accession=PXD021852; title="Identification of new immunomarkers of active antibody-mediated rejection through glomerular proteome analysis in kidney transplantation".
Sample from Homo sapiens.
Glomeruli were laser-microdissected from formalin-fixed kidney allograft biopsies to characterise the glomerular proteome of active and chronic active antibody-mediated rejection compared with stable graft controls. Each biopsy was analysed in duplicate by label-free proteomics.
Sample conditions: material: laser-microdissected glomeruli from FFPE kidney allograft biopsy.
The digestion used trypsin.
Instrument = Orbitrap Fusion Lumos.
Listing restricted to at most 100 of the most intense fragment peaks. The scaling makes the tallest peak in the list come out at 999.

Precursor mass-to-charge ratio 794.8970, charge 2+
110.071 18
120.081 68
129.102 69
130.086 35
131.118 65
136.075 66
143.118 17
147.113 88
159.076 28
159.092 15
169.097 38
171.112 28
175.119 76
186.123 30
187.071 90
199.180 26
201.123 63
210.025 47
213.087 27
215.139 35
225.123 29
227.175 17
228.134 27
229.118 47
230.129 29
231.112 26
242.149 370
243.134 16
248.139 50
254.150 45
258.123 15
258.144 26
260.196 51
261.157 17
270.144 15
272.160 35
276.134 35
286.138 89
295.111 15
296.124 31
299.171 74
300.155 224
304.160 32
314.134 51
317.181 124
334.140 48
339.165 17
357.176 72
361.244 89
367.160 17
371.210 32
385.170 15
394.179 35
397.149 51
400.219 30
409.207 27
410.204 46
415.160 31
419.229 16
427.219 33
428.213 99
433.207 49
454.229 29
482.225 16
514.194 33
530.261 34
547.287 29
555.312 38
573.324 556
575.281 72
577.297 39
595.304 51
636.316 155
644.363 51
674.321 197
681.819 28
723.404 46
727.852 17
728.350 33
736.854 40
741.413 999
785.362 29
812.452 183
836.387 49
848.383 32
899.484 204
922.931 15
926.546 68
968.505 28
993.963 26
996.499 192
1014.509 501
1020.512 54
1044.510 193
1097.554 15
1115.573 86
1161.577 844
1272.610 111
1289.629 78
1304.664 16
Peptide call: ADLQFS[Formyl]SAPAPDTLK
Reliability: probable, 90%
Elemental formula: C70H109N17O25 | Intensity explained: 72% | Observed mass: 1587.779 Da | Residues the ladder does not order: A1-D2, P11-D12
Peak identities: 120.08: imm F; 129.10: y1-18; 130.09: y1-17; 147.11: y1; 159.08: a2; 169.10: AP internal; 187.07: b2; 201.12: DL-28 internal; 213.09: PD internal; 215.14: TL internal; 229.12: DL internal; 242.15: LQ internal; 248.14: QF-28 internal; 260.20: y2; 272.16: a3; 276.13: QF internal; 296.12: PDT-18 internal; 300.16: b3; 314.13: PDT internal; 357.18: DLQ internal; 361.24: y3; 371.21: y7^2+; 385.17: APDT internal; 400.22: a4; 410.20: b4-18; 427.22: PDTL internal; 428.21: b4; 482.23: PAPDT internal; 547.29: a5; 555.31: y5-18; 573.32: y5; 575.28: b5; 595.30: PAPDTL internal; 636.32: y12-18^2+; 644.36: y6; 723.40: y7-18; 741.41: y7; 812.45: y8; 848.38: b8; 899.48: y9; 996.50: y10-18; 1014.51: y10; 1161.58: y11; 1272.61: y12-17; 1289.63: y12